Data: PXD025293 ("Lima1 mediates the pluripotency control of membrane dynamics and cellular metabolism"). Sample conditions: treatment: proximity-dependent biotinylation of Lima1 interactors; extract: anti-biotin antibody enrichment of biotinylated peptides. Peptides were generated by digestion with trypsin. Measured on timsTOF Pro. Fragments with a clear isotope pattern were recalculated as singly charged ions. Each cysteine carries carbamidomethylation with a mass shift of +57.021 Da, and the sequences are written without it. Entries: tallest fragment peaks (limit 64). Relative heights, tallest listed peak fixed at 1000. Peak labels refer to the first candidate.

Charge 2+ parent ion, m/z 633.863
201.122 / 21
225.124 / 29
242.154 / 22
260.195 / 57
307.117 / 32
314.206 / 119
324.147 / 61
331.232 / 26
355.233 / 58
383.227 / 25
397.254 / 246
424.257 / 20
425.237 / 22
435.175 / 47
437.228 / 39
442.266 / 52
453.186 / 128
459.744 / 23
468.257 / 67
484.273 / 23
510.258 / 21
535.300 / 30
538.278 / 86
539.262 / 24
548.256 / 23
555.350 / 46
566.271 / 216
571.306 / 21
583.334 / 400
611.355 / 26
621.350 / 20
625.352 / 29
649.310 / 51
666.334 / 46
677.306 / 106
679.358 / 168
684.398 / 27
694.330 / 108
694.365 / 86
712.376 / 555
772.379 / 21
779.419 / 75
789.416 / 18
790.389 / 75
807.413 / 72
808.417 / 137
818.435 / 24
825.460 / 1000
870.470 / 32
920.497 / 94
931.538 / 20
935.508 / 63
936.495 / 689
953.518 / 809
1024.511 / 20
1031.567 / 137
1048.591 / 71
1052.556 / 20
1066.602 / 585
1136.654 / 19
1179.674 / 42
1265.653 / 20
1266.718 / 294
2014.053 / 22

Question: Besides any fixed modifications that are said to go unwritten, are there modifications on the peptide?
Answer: No.

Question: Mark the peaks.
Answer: 201.122: b2, 260.195: y2, 314.206: b3, 324.147: internal-WH, 355.233: internal-LLQ, 397.254: y3, 424.257: b4-H2O, 425.237: b4-NH3, 435.175: internal-EWH-H2O, 437.228: internal-WHI, 442.266: b4, 453.186: internal-EWH, 468.257: y7-H2O^2, 484.273: internal-LQLE, 555.350: b5, 566.271: internal-LEWH, 583.334: y4, 625.352: p-NH3^2, 694.365: y5-H2O, 712.376: y5, 825.460: y6, 870.470: b7, 935.508: y7-H2O, 936.495: y7-NH3, 953.518: y7, 1048.591: y8-H2O, 1066.602: y8, 1266.718: p

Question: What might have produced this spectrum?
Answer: SLLQLEWHIK - 99%

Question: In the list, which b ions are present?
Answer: b2, b3, b4, b5 and b7.

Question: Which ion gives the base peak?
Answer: m/z 825.460 = y6; the last 6 residues (LEWHIK), charge 1+.